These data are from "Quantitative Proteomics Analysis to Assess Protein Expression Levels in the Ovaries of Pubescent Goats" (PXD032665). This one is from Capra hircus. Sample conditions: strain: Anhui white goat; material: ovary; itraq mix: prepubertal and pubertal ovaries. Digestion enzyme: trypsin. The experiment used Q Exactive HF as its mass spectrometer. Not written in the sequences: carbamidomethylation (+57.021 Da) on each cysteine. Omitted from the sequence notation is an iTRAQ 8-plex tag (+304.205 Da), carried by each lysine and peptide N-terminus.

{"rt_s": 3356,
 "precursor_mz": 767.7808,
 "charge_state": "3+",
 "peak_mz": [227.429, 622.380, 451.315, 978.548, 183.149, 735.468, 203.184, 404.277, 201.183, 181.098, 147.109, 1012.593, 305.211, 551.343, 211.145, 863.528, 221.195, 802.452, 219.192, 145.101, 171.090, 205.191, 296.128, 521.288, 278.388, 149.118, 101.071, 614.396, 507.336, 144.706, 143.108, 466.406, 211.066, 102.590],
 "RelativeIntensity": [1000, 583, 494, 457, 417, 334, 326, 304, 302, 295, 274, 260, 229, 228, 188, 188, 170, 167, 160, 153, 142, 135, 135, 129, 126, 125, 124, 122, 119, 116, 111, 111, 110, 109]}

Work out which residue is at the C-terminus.
Lysine, written K.

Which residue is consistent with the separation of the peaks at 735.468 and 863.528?
The distance between the peaks is 128.060, which fits the residue mass of glutamine (Q), 128.059.

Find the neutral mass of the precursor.
2300.321 Da [(m/z − 1.00728) × 3].

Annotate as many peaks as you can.
y1 +K	451.315
y4 +TSY	802.452
y6 +PL	1012.593
b1 +V	404.277
b2 +F	551.343
b3 +A	622.380
b4 +I	735.468
b5 +Q	863.528
b6 +D	978.548
imm Q	101.071
whole tag	305.211

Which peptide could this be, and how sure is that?
VFAIQDPTLPLTSYK (confident, 99%)

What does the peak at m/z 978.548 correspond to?
m/z 978.548 is labelled b6, which refers to the first 6 residues (VFAIQD), charge 1+.

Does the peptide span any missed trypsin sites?
Zero missed sites.

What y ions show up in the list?
y1, y4 and y6.